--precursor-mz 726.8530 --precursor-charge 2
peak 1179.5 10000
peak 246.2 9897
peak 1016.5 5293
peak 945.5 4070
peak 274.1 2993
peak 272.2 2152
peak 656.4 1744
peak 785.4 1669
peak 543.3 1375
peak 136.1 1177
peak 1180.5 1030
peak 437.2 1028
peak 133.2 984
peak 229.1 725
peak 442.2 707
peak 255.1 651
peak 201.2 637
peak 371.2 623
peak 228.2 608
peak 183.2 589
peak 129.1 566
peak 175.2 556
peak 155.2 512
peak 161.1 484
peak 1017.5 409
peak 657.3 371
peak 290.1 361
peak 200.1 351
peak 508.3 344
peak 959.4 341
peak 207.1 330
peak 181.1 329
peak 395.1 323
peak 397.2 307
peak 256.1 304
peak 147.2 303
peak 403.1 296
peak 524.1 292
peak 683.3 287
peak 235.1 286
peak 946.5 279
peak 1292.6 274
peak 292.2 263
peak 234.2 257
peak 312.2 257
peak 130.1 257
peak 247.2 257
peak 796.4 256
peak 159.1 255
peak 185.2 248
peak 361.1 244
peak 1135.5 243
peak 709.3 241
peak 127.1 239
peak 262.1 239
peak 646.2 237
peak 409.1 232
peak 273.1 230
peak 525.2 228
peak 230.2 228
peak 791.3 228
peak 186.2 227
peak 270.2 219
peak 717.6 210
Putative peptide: C[Carbamidomethyl]IYAC[Carbamidomethyl]ELTAVPR
Match confidence: very strong, 99%
Lower-ranked matches: none close
Modifications: carbamidomethylation on C1 and carbamidomethylation on C5; Molecular formula: C62H101N17O19S2; Error: +0.9 ppm; Matched intensity: 78%; Precursor neutral mass: 1451.691 Da; Order not fixed by the main ion series: none
Ion assignments: y10 (1179.5), a2 (246.2), y9 (1016.5), y8 (945.5), b2 (274.1), y2 (272.2), y6 (656.4), y7 (785.4), y5 (543.3), imm(Y) (136.1), y10 isotope (1180.5), b3 (437.2), a1 (133.2), y4 (442.2), y2-NH3 (255.1), y3 (371.2), y1 (175.2), y9 isotope (1017.5), y6 isotope (657.3), b4 (508.3), y8 isotope (946.5), y11 (1292.6), a3 (409.1)

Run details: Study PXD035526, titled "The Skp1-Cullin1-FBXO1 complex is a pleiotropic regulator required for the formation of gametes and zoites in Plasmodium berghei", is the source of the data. The sample analysed here came from Plasmodium berghei anka. Low-resolution MS/MS; allow 0.5 m/z on fragment masses.